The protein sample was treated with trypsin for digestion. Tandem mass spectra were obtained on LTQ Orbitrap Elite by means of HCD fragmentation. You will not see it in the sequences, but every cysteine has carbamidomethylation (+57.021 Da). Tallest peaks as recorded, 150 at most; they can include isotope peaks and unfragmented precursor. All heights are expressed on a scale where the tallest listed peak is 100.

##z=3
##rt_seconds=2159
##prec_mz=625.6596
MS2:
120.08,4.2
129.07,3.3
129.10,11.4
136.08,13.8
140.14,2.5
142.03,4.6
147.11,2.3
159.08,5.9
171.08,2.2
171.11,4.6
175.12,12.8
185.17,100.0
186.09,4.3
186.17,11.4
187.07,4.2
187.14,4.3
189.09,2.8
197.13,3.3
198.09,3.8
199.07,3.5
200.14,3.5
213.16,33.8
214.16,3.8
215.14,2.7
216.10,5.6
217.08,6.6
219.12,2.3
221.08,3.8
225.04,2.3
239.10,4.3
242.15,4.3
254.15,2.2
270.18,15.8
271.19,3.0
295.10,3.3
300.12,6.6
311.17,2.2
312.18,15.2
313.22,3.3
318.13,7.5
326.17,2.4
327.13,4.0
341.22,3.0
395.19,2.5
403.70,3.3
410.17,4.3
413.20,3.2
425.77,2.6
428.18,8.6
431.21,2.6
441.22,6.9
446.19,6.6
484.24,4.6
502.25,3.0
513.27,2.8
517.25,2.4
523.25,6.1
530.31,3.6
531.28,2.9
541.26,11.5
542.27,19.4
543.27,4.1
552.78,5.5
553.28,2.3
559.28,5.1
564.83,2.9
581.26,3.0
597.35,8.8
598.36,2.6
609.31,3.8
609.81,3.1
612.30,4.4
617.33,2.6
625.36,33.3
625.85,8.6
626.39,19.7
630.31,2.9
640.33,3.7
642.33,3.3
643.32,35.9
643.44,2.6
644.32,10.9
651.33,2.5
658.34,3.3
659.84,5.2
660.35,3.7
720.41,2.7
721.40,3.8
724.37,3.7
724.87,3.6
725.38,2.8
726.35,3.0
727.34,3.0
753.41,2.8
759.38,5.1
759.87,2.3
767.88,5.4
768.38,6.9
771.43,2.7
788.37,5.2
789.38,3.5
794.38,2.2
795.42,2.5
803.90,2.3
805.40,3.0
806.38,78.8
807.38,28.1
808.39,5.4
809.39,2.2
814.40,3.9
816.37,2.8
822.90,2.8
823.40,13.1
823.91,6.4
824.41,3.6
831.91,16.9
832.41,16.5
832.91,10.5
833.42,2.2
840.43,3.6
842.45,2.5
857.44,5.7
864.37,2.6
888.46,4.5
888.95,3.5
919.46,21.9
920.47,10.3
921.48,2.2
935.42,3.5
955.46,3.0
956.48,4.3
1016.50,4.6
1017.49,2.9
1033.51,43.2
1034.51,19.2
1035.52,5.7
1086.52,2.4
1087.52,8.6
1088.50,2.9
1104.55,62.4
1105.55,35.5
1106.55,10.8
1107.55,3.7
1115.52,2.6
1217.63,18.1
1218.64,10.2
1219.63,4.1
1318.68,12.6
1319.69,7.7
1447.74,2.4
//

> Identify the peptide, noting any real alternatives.
VLGASETIANIYTTQ[Deamidated]HR [confident, 99%]

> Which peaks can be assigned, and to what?
175.12 = y1, 312.18 = y2, 441.22 = y3, 542.27 = y4, 643.32 = y5, 806.38 = y6, 403.70 = y6^2, 919.46 = y7, 1033.51 = y8, 1104.55 = y9, 552.78 = y9^2, 1217.63 = y10, 1318.68 = y11, 659.84 = y11^2, 724.37 = y12^2, 767.88 = y13^2, 831.91 = y15^2, 888.46 = y16^2, 213.16 = b2, 270.18 = b3, 341.22 = b4, 658.34 = b7, 771.43 = b8, 788.37 = y6-H2O, 1087.52 = y9-NH3, 651.33 = y11-NH3^2, 822.90 = y15-H2O^2, 823.40 = y15-NH3^2, 640.33 = b7-H2O, 753.41 = b8-H2O, 185.17 = a2, 313.22 = a4, 129.07 = internal GA, 159.08 = internal AS, 171.11 = internal LG, 186.09 = internal AN, 187.14 = internal TI-CO, 189.09 = internal SE-CO, 197.13 = internal TI-H2O, 198.09 = internal GAS-H2O, 199.07 = internal SE-H2O, 215.14 = internal TI, 216.10 = internal GAS, 217.08 = internal SE, 242.15 = internal LGA, 300.12 = internal SET-H2O, 318.13 = internal SET, 431.21 = internal SETI, 136.08 = Y immonium, 186.17 = a2 M+1, 214.16 = b2 M+1, 271.19 = b3 M+1, 543.27 = y4 M+1, 553.28 = y9^2 M+1, 644.32 = y5 M+1, 724.87 = y12^2 M+1, 768.38 = y13^2 M+1, 789.38 = y6-H2O M+1, 807.38 = y6 M+1, 808.39 = y6 M+2, 809.39 = y6 M+3, 823.91 = y15-NH3^2 M+1, 824.41 = y15-NH3^2 M+2, 832.41 = y15^2 M+1, 832.91 = y15^2 M+2, 920.47 = y7 M+1, 921.48 = y7 M+2, 1034.51 = y8 M+1, 1035.52 = y8 M+2, 1105.55 = y9 M+1, 1106.55 = y9 M+2, 1107.55 = y9 M+3, 1319.69 = y11 M+1

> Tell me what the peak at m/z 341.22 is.
m/z 341.22 is b4: the first 4 residues (VLGA), charge 1+.